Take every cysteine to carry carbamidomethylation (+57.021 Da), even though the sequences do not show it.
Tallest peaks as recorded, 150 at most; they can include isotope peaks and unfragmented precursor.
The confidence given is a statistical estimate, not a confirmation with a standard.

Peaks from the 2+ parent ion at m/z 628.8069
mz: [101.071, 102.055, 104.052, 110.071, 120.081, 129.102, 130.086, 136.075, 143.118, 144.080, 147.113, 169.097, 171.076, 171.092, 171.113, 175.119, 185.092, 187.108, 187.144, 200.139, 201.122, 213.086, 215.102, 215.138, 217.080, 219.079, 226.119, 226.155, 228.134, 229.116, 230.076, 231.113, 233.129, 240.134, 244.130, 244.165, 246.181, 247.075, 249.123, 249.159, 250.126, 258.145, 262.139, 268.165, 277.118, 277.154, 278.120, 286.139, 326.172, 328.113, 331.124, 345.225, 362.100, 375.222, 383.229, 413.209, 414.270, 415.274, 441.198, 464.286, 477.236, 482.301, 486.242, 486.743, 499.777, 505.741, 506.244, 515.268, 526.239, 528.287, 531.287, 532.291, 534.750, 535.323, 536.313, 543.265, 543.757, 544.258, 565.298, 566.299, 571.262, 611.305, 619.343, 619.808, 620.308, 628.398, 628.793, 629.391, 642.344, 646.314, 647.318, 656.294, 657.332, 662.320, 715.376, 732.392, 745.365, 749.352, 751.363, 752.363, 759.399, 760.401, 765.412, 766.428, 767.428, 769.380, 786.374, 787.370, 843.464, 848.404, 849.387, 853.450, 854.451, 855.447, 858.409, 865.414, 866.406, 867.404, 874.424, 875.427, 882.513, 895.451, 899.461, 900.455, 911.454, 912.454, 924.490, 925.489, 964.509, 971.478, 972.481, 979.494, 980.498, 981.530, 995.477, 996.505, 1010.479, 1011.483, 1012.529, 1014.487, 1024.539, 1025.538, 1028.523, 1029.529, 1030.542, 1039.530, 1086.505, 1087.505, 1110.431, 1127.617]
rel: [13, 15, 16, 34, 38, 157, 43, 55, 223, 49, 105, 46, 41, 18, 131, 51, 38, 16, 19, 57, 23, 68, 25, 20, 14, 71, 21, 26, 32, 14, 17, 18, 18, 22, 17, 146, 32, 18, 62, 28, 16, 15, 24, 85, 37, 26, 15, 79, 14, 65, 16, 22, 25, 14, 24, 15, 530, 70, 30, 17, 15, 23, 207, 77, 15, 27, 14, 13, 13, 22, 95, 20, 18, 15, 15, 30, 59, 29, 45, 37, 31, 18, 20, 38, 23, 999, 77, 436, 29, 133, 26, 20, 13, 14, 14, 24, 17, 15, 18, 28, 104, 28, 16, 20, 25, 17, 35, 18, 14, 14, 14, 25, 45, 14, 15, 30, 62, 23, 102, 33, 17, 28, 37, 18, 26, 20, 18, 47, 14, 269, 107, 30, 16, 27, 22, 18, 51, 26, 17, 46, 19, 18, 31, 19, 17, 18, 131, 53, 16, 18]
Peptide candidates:
1. AVDPDLDGEAVR	confident, 99%
Chemical formula: C52H85N15O21; Error: -4.1 ppm; Cleavages seen: 8 of 11; Observed mass: 1255.599 Da; Order taken from the database: A1-V2, G8-E9, A10-V11
Ion assignments: imm. E 102.055 | a2 143.118 | b2 171.113 | y1 175.119 | a3 258.145 | b3 286.139 | internal PDL 326.172 | internal DPD 328.113 | y3 345.225 | internal DPDL 441.198 | y9-18^2 477.236 | y9^2 486.242 | y9^2+i 486.743 | y5 531.287 | y5+i 532.291 | y10-18^2 534.750 | y10^2 543.757 | y10^2+i 544.258 | b6 611.305 | precursor-18^2 619.808 | precursor-18^2+i 620.308 | y6 646.314 | y6+i 647.318 | y7 759.399 | y7+i 760.401 | y8 874.424 | y8+i 875.427 | y9 971.478 | y9+i 972.481 | y10 1086.505 | y10+i 1087.505

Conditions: Digestion protease: trypsin. Spectra from Orbitrap Exploris 480, fragmentation method HCD.